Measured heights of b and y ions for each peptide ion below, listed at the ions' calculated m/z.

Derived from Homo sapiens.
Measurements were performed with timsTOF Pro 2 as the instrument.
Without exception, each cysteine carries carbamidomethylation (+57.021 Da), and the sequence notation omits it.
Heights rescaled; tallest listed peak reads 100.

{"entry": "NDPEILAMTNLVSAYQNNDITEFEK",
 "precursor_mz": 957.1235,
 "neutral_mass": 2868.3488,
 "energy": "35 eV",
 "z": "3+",
 "mzs": [423.22, 552.27, 569.26, 653.31, 682.34, 700.82, 736.34, 753.38, 766.40, 779.85, 829.39, 881.43, 884.42, 885.93, 985.47, 993.48, 995.47, 1059.00, 1099.51, 1109.51, 1212.59, 1237.57, 1311.66, 1320.65, 1400.63, 1558.70, 1632.79],
 "intensities": [42, 42, 74, 22, 78, 50, 81, 10, 41, 45, 42, 66, 42, 68, 52, 82, 11, 83, 41, 12, 36, 26, 56, 100, 32, 45, 28],
 "label": ["y3", "y4", "b5", "y5", "b6", "y11^2+", "y12^2+", "b7", "y6", "y13^2+", "y14^2+", "y7", "b8", "y15^2+", "b9", "y17^2+", "y8", "y18^2+", "b10", "y9", "b11", "y10", "b12", "y23^2+", "y11", "y13", "b15"]}

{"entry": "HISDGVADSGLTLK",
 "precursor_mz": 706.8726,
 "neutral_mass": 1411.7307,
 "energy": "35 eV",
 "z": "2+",
 "mzs": [251.15, 361.24, 453.21, 474.33, 510.23, 531.35, 609.30, 618.38, 680.34, 733.41, 795.36, 804.45, 882.40, 939.42, 960.54, 1052.50, 1075.56, 1162.59, 1266.63],
 "intensities": [53, 45, 100, 33, 56, 48, 66, 18, 18, 23, 26, 34, 37, 24, 27, 41, 30, 58, 8],
 "label": ["b2", "y3", "b4", "y4", "b5", "y5", "b6", "y6", "b7", "y7", "b8", "y8", "b9", "b10", "y10", "b11", "y11", "y12", "b13"]}

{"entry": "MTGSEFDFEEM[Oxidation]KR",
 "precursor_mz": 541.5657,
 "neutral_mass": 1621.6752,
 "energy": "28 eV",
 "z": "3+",
 "mzs": [428.21, 506.19, 559.25, 579.29, 623.77, 653.26, 667.29, 695.80, 708.33, 746.32, 768.29, 855.40, 970.43, 1044.40, 1117.50, 1246.54, 1333.57],
 "intensities": [33, 5, 44, 26, 40, 9, 64, 100, 41, 89, 29, 43, 23, 27, 24, 5, 21],
 "label": ["y6^2+", "b5", "y8^2+", "y4", "y9^2+", "b6", "y10^2+", "y11^2+", "y5", "y12^2+", "b7", "y6", "y7", "b9", "y8", "y9", "y10"]}

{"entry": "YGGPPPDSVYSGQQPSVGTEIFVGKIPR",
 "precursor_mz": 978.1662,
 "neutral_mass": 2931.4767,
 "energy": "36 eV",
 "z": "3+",
 "mzs": [375.17, 472.22, 570.37, 669.44, 684.30, 750.43, 771.33, 816.51, 870.40, 1032.05, 1081.58, 1125.10, 1216.70, 1231.14, 1279.67, 1305.57, 1499.86],
 "intensities": [51, 56, 32, 26, 43, 100, 24, 62, 67, 54, 24, 32, 48, 64, 68, 33, 13],
 "label": ["b4", "b5", "y5", "y6", "b7", "y14^2+", "b8", "y7", "b9", "y19^2+", "y20^2+", "y21^2+", "y11", "y23^2+", "y24^2+", "b13", "y14"]}

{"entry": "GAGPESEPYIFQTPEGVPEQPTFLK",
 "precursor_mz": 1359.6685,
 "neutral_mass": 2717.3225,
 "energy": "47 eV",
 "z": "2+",
 "mzs": [499.21, 605.37, 628.26, 888.37, 959.52, 1001.46, 1276.58, 1341.70, 1377.63, 1442.75],
 "intensities": [56, 35, 37, 51, 28, 22, 58, 100, 10, 10],
 "label": ["b6", "y5", "b7", "b9", "y8", "b10", "b12", "y12", "b13", "y13"]}

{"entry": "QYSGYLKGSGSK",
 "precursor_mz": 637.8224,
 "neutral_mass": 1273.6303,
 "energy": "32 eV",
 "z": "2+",
 "mzs": [435.22, 676.40, 839.46, 896.48, 983.52, 1146.58],
 "intensities": [89, 94, 100, 83, 21, 79],
 "label": ["y5", "y7", "y8", "y9", "y10", "y11"]}

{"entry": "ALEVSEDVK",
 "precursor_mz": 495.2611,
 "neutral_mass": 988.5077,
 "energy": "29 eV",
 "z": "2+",
 "mzs": [246.18, 314.17, 361.21, 413.24, 490.25, 500.27, 577.28, 676.35, 744.34, 805.39, 918.48],
 "intensities": [14, 16, 32, 2, 11, 8, 90, 63, 9, 100, 19],
 "label": ["y2", "b3", "y3", "b4", "y4", "b5", "y5", "y6", "b7", "y7", "y8"]}

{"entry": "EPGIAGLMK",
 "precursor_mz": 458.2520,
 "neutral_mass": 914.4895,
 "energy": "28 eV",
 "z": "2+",
 "mzs": [278.15, 284.12, 391.24, 448.26, 519.30, 525.27, 632.38, 689.40, 786.45],
 "intensities": [14, 14, 22, 60, 100, 9, 22, 74, 11],
 "label": ["y2", "b3", "y3", "y4", "y5", "b6", "y6", "y7", "y8"]}

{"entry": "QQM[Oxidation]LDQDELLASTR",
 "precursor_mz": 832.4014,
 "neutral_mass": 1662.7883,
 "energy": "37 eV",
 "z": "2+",
 "mzs": [363.20, 434.24, 547.32, 632.27, 660.40, 789.45, 904.47, 1004.40, 1032.53, 1147.56, 1230.57, 1260.64, 1301.60],
 "intensities": [48, 74, 72, 59, 100, 48, 64, 67, 59, 46, 46, 57, 38],
 "label": ["y3", "y4", "y5", "b5", "y6", "y7", "y8", "b8", "y9", "y10", "b10", "y11", "b11"]}

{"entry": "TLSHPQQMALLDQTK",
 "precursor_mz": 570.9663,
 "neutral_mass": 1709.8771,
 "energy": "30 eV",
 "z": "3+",
 "mzs": [215.14, 248.16, 302.67, 359.21, 376.22, 396.70, 439.23, 462.22, 491.25, 497.74, 536.28, 554.28, 588.31, 604.33, 636.83, 664.34, 668.34, 705.36, 717.41, 748.88, 782.89, 788.45, 792.40, 805.42, 919.49, 923.44, 994.48, 1047.55, 1107.56, 1175.61, 1272.66],
 "intensities": [32, 12, 13, 23, 23, 23, 17, 9, 17, 11, 3, 22, 9, 100, 14, 12, 9, 21, 59, 24, 13, 36, 70, 7, 25, 19, 28, 5, 9, 9, 11],
 "label": ["b2", "y2", "y5^2+", "y6^2+", "y3", "b7^2+", "b4", "b8^2+", "y4", "b9^2+", "b5", "b10^2+", "y10^2+", "y5", "y11^2+", "b6", "b12^2+", "y12^2+", "y6", "y13^2+", "b14^2+", "y7", "b7", "y14^2+", "y8", "b8", "b9", "y9", "b10", "y10", "y11"]}